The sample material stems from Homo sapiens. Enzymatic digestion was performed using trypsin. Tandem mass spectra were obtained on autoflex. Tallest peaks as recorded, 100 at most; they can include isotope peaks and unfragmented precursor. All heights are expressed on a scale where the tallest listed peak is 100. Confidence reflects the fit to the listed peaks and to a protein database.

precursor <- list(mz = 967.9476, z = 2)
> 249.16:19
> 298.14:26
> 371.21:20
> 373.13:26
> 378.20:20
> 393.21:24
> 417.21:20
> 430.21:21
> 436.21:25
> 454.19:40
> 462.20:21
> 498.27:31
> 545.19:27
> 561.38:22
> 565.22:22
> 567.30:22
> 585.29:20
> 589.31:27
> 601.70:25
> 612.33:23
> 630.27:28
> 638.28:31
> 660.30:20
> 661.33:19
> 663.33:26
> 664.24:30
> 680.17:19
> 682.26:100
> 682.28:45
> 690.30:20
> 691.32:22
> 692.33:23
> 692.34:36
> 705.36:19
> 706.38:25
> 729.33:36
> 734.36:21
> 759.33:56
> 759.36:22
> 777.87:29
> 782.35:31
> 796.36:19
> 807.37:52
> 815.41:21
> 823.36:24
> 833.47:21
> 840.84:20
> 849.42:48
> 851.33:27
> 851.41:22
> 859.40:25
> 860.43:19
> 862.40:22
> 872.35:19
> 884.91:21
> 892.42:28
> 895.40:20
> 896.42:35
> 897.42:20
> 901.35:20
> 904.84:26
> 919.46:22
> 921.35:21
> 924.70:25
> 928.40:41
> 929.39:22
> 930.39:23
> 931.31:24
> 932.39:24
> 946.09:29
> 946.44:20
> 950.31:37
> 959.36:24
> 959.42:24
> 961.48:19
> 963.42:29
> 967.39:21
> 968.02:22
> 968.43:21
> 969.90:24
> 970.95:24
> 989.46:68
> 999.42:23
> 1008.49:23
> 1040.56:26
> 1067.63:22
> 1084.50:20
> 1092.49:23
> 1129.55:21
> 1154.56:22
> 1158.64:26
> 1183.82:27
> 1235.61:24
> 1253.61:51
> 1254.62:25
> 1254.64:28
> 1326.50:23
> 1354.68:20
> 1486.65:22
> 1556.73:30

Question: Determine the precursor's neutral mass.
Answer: 1933.881 Da. Working: subtract the proton mass 1.00728 from the m/z, then multiply by 2.

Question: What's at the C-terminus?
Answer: Serine (S)

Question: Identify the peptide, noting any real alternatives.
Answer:
1. IYTSPTWSAFVTDSSWS, 99%

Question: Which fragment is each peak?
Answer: 249.16 = a2+, 378.20 = b3+, 663.33 = b6+, 664.24 = y6-H2O+, 682.26 = y6+, 849.42 = b7+, 928.40 = y8+, 959.42 = precursor-NH3++, 989.46 = b9-H2O+, 999.42 = y9+, 1154.56 = b10+, 1235.61 = b11-H2O+, 1253.61 = b11+, 1354.68 = b12+, 1556.73 = b14+

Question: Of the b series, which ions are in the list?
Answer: b3, b6, b7, b10, b11, b12 and b14.